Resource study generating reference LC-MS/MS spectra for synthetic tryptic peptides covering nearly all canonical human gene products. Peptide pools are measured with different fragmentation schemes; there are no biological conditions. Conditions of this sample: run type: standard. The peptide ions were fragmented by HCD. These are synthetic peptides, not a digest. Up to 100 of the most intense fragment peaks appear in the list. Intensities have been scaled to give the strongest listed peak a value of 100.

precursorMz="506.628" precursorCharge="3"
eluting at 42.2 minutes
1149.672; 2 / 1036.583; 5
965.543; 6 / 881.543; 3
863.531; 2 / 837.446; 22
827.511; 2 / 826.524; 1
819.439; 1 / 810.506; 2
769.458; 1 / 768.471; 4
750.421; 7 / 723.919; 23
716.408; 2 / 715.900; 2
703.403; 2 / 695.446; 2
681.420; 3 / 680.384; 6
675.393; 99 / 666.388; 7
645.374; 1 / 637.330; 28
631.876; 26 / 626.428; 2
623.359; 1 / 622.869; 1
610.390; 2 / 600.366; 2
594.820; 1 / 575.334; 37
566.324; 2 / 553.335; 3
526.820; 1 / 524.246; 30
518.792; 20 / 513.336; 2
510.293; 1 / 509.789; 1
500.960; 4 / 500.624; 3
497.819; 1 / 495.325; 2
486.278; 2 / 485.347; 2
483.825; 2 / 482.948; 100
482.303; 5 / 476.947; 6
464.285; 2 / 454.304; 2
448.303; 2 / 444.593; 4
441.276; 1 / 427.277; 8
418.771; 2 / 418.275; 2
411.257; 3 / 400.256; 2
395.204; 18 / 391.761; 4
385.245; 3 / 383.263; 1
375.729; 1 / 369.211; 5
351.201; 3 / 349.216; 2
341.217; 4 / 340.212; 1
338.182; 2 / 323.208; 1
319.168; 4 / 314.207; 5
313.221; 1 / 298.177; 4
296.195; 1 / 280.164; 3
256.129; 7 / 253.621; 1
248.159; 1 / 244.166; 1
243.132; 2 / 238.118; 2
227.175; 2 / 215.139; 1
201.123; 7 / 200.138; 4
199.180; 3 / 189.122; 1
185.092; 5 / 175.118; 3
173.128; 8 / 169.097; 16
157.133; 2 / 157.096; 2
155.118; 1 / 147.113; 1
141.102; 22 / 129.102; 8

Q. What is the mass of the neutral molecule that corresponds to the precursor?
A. Taking the proton mass 1.00728 off the m/z and then multiplying by 3 gives 1516.862 Da.

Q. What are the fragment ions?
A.
175.118 → y1 +R
338.182 → y2 +Y
395.204 → y3 +G
524.246 → y4 +E
637.330 → y5 +L
319.168 → y5²⁺
750.421 → y6 +I
837.446 → y7 +S
965.543 → y8 +K
1036.583 → y9 +A
518.792 → y9²⁺
1149.672 → y10 +L
575.334 → y10²⁺
631.876 → y11²⁺ +L
675.393 → y12²⁺ +S
723.919 → y13²⁺ +P
482.948 → y13³⁺
169.097 → b2 +AP
256.129 → b3 +S
369.211 → b4 +L
482.303 → b5 +L
553.335 → b6 +A
341.217 → b7²⁺ +K
881.543 → b9 +SI
441.276 → b9²⁺
497.819 → b10²⁺ +L
253.621 → y4-H2O²⁺
819.439 → y7-H2O
509.789 → y9-H2O²⁺
566.324 → y10-H2O²⁺
622.869 → y11-H2O²⁺
623.359 → y11-NH3²⁺
666.388 → y12-H2O²⁺
238.118 → b3-H2O
351.201 → b4-H2O
464.285 → b5-H2O
375.729 → b8-H2O²⁺
863.531 → b9-H2O
141.102 → a2
454.304 → a5
500.624 → precursor-H2O³⁺
157.096 → internal-PS-CO
173.128 → internal-SL-CO
185.092 → internal-PS
199.180 → internal-LL-CO
200.138 → internal-AK
201.123 → internal-SL
215.139 → internal-LE-CO
227.175 → internal-LL
243.132 → internal-LE
280.164 → internal-PSL-H2O
296.195 → internal-SLL-H2O
298.177 → internal-PSL
313.221 → internal-LAK
314.207 → internal-SLL
385.245 → internal-SLLA
400.256 → internal-LAKS
411.257 → internal-PSLL
610.390 → internal-PSLLAK
500.960 → precursor-H2O³⁺ iso1
510.293 → y9-H2O²⁺ iso1

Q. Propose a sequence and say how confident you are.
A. APSLLAKSILEGYR (99%)